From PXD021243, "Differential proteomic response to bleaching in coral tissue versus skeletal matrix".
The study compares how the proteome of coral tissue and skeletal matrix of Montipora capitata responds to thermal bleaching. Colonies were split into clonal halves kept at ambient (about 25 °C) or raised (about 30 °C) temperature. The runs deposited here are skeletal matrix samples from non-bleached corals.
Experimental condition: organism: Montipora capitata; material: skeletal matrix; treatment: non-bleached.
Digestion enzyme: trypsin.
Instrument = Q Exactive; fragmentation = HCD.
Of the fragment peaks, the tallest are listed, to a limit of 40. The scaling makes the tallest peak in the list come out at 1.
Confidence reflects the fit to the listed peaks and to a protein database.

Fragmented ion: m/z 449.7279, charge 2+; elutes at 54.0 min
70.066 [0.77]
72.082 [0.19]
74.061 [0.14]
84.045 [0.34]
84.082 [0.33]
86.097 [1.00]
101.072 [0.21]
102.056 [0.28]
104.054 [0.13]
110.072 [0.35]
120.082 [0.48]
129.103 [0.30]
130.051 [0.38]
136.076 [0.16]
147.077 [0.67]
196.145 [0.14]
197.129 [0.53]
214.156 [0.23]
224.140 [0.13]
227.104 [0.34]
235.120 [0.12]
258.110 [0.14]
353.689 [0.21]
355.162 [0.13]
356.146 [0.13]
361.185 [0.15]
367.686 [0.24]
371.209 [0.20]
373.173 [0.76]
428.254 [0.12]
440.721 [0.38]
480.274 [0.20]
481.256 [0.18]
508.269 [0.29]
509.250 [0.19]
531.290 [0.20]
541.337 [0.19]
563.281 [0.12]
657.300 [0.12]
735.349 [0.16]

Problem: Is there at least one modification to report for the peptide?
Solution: None.

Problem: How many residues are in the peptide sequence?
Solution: Peptide length = 7 residues.

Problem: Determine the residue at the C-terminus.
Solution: That is glutamine (Q).

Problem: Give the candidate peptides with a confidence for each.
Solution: QLFHPEQ - 90%

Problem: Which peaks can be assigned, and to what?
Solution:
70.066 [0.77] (Imm-P)
72.082 [0.19] (unassigned)
74.061 [0.14] (unassigned)
84.045 [0.34] (Imm-E-H2O)
84.082 [0.33] (unassigned)
86.097 [1.00] (Imm-L/I)
101.072 [0.21] (a1)
102.056 [0.28] (Imm-E)
104.054 [0.13] (unassigned)
110.072 [0.35] (Imm-H)
120.082 [0.48] (Imm-F)
129.103 [0.30] (unassigned)
130.051 [0.38] (y1-NH3)
136.076 [0.16] (unassigned)
147.077 [0.67] (y1)
196.145 [0.14] (unassigned)
197.129 [0.53] (unassigned)
214.156 [0.23] (a2)
224.140 [0.13] (b2-H2O)
227.104 [0.34] (internal PE)
235.120 [0.12] (internal HP)
258.110 [0.14] (y2-H2O)
353.689 [0.21] (unassigned)
355.162 [0.13] (y3-H2O)
356.146 [0.13] (y3-NH3)
361.185 [0.15] (unassigned)
367.686 [0.24] (b6-H2O 2+)
371.209 [0.20] (b3-H2O)
373.173 [0.76] (y3)
428.254 [0.12] (unassigned)
440.721 [0.38] (precursor-H2O 2+)
480.274 [0.20] (unassigned)
481.256 [0.18] (unassigned)
508.269 [0.29] (b4-H2O)
509.250 [0.19] (b4-NH3)
531.290 [0.20] (unassigned)
541.337 [0.19] (unassigned)
563.281 [0.12] (unassigned)
657.300 [0.12] (y5)
735.349 [0.16] (b6-NH3)